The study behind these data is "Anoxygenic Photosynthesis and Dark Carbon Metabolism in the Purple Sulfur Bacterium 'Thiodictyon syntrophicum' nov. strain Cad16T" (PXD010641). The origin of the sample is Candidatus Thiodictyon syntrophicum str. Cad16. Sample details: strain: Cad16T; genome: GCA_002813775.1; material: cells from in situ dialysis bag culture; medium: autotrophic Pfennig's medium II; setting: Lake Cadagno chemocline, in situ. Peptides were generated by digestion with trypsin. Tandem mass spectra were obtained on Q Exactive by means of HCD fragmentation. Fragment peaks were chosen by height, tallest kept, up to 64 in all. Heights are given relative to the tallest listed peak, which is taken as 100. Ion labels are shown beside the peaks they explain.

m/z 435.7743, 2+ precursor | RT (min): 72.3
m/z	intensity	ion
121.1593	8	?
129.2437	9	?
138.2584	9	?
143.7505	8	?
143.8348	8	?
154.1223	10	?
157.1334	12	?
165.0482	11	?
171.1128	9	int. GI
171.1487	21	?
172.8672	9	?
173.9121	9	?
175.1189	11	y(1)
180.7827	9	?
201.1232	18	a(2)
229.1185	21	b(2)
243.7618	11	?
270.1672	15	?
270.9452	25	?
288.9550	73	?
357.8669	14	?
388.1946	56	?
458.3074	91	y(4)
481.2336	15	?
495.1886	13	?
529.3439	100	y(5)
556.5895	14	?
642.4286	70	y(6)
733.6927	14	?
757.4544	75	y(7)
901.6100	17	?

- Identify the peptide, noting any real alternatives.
  LDIAGILR
Probability: 99%

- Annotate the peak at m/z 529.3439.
  m/z 529.3439 is identified as y(5), representing the last 5 residues (AGILR), charge 1+.

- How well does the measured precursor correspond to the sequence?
  Theoretical m/z = 435.7740, thus error = +0.7 ppm.

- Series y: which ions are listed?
  y1, y4, y5, y6 and y7.